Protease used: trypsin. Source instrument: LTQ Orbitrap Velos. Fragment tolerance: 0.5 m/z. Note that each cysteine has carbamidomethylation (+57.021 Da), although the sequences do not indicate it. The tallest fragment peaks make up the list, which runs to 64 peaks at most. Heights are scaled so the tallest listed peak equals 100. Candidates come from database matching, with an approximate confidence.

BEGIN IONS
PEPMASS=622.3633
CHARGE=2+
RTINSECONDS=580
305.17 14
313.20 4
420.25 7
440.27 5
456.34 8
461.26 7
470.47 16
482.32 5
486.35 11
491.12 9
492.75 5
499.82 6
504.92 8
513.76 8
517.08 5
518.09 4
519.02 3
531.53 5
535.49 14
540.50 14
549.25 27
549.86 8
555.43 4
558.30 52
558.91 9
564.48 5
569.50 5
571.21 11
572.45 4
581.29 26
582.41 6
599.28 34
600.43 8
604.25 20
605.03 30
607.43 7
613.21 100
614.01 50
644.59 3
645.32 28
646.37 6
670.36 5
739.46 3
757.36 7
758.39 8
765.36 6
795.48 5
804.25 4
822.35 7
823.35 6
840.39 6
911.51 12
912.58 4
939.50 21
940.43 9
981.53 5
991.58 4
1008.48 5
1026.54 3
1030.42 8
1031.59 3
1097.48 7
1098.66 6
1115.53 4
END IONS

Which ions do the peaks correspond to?
y3 +SAK 305.17
y5 +GV 461.26
y7 +PS 645.32
y8 +L 758.39
y11 +SGK 1030.42
b5 486.35
b6 +L 599.28
b9 +PSG 840.39
b10 +V 939.50
b10^2+ 470.47
b11 +S 1026.54
b11^2+ 513.76
b12 +A 1097.48
b12^2+ 549.25
b6-H2O 581.29
b8-H2O 765.36
b9-H2O 822.35
b11-H2O 1008.48
a10 911.51
parent-H2O^2+ 613.21
b6 M+1 600.43
y7 M+1 646.37
b10 M+1 940.43
y11 M+1 1031.59

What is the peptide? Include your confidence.
GRSGKLPSGVSAK (99%)

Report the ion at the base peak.
What appears at m/z 613.21 is parent-H2O^2+, namely the whole peptide after loss of water.

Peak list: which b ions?
b5, b6, b9, b10, b11 and b12.

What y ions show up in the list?
y3, y5, y7, y8 and y11.

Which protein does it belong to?
RRP12-like protein (RRP12, Q5JTH9), residues 2 to 14.